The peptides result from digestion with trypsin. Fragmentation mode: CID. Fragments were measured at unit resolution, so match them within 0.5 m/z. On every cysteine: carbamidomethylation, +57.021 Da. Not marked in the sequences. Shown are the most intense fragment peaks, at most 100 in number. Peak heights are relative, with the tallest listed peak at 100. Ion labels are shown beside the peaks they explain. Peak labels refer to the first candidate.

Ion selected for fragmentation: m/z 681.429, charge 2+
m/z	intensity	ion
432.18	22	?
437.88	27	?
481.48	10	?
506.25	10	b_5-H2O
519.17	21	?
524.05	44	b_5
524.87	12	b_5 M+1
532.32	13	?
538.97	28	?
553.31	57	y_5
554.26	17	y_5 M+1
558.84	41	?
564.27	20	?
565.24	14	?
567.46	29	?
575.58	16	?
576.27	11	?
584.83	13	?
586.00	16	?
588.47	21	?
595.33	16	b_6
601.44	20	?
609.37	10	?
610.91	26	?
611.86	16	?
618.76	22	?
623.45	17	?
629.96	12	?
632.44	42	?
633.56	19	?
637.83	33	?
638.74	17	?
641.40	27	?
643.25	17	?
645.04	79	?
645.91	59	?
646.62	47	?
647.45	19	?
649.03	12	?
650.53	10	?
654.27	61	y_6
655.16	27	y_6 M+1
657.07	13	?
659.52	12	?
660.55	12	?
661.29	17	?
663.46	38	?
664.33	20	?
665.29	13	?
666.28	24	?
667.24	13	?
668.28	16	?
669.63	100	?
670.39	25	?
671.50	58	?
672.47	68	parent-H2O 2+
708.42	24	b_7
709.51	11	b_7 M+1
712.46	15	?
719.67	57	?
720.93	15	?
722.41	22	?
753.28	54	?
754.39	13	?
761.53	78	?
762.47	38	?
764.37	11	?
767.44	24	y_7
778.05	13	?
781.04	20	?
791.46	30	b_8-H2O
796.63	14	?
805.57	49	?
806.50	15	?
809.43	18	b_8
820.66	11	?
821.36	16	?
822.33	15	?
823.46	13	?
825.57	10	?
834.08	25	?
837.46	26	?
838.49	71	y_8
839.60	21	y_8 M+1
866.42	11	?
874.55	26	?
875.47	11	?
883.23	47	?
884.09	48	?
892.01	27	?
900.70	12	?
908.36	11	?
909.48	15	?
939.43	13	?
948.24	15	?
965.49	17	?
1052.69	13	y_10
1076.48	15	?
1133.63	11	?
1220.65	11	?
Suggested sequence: VPITIALTPPIAR
Reliability: high, 90%
Mods: none
Calculated mass: 1360.8442 Da
Bonds covered: 5 of 12
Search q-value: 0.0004
Stretches of unproven order: V1-I3, T4-I5, P9-R13